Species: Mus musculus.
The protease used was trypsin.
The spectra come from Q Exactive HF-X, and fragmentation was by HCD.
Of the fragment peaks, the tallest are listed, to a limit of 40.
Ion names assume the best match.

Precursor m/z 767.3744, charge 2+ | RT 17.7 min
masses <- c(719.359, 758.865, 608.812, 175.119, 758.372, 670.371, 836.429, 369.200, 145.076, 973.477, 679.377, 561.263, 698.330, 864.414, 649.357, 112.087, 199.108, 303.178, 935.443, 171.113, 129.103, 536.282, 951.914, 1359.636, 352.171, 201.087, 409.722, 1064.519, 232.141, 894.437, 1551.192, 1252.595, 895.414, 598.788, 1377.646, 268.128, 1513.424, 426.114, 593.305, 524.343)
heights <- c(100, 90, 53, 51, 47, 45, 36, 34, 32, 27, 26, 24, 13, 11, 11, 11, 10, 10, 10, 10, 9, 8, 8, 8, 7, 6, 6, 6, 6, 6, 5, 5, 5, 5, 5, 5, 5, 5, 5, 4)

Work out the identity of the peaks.
112.087 immonium R-NH3 | 175.119 y_1 | 561.263 b_5 | 598.788 b_11^2+ | 608.812 y_10^2+ | 698.330 b_6 | 758.372 parent-H2O^2+ | 758.865 parent-NH3^2+ | 836.429 y_7 | 894.437 b_8 | 973.477 y_8 | 1359.636 b_12

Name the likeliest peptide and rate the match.
TSESRHPVSSQYR - confident

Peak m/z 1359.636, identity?
m/z 1359.636 = b_12; the first 12 residues (TSESRHPVSSQY), charge 1+.